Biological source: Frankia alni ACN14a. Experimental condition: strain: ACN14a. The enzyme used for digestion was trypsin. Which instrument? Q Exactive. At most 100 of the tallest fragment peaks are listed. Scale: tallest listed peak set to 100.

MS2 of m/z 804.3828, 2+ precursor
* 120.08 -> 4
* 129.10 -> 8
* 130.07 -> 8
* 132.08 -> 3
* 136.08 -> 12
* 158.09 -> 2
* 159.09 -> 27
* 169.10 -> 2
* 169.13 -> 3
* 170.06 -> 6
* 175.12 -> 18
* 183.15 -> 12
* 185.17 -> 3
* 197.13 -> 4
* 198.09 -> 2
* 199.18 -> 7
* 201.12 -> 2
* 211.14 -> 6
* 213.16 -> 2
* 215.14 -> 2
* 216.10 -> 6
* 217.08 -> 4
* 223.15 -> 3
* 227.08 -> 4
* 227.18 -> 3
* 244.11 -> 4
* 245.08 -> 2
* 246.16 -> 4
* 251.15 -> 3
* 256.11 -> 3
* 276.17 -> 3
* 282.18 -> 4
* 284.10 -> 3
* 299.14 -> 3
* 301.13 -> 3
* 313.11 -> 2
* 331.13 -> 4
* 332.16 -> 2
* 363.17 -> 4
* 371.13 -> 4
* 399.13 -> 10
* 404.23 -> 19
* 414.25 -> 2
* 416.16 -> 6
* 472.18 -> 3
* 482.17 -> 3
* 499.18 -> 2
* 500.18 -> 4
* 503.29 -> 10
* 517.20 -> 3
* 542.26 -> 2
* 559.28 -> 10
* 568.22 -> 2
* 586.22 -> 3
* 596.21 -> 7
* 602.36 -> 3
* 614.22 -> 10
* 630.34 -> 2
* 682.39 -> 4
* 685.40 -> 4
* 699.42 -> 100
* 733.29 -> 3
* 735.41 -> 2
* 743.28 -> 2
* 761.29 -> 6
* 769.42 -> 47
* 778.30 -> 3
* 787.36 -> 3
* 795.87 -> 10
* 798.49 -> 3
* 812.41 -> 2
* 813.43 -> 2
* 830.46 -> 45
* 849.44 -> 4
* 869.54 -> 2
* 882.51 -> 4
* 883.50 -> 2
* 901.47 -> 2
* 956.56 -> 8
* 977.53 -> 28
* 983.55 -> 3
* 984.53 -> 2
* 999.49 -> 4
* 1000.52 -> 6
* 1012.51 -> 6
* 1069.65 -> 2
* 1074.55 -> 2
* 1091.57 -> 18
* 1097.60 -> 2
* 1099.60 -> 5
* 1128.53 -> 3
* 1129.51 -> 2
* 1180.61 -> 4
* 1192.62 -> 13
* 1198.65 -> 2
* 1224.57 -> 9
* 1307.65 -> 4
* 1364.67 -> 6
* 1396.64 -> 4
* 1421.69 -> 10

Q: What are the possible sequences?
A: WGGDTNFMPVVGATR 99%

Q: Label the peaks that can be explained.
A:
| m/z | ion |
|---|---|
| 175.12 | y1 |
| 276.17 | y2 |
| 404.23 | y4 |
| 503.29 | y5 |
| 602.36 | y6 |
| 699.42 | y7 |
| 830.46 | y8 |
| 977.53 | y9 |
| 1091.57 | y10 |
| 1192.62 | y11 |
| 1307.65 | y12 |
| 1364.67 | y13 |
| 1421.69 | y14 |
| 244.11 | b2 |
| 301.13 | b3 |
| 416.16 | b4 |
| 517.20 | b5 |
| 158.09 | y1-NH3 |
| 682.39 | y7-NH3 |
| 813.43 | y8-NH3 |
| 1074.55 | y10-NH3 |
| 614.22 | b6-NH3 |
| 761.29 | b7-NH3 |
| 795.87 | precursor-NH3++ |
| 169.13 | int PV-CO |
| 197.13 | int PV |
| 198.09 | int TN-H2O |
| 216.10 | int TN |
| 217.08 | int DT |
| 313.11 | int DTN-H2O |
| 331.13 | int DTN |
| 363.17 | int TNF |
| 120.08 | F immonium |
| 159.09 | W immonium |

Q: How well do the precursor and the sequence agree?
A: Theoretical m/z 804.3854; mass error -3.2 ppm.

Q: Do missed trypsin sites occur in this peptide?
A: None.